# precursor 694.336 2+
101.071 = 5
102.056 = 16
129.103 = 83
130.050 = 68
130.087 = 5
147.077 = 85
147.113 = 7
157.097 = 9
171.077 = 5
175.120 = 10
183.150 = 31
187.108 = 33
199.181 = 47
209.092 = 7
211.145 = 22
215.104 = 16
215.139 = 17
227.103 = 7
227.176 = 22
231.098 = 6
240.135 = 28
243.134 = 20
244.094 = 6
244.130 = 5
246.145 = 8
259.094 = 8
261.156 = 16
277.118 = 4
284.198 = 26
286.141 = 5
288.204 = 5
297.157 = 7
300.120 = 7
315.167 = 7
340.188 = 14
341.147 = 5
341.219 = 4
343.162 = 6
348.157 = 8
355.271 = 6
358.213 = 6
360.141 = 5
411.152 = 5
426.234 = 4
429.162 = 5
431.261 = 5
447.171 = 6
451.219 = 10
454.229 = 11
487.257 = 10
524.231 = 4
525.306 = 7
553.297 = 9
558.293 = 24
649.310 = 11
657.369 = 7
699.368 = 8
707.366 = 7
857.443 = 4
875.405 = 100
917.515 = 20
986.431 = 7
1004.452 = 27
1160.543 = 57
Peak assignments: 101.071 -> immonium Q; 102.056 -> immonium E; 130.050 -> y1-17; 147.077 -> y1; 215.139 -> a2; 243.134 -> b2; 244.094 -> int(EGG); 246.145 -> y2; 286.141 -> y3-17; 340.188 -> int(EPI); 343.162 -> y4-17; 360.141 -> int(TEE); 447.171 -> int(ESTE); 454.229 -> int(PIEGG); 553.297 -> int(PIEGGV); 699.368 -> y7
Candidate: IESTEEPIEGGVQ
Match probability: 0.90
Chemical formula: C58H94N14O25; Calculated monoisotopic mass: 1386.6515 Da; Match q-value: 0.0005
Looks chimeric with: IIGVEPENAASMR (2+, m/z 693.86): 175.120 -> y1; 227.176 -> b2; 284.198 -> b3; 649.310 -> y6; 875.405 -> y8; 1004.452 -> y9; 1160.543 -> y11

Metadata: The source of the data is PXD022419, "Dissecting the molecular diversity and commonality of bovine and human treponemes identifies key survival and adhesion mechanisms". Recorded for this sample: material: cell pellet. Proteolysis was carried out with trypsin. Spectra from Q Exactive.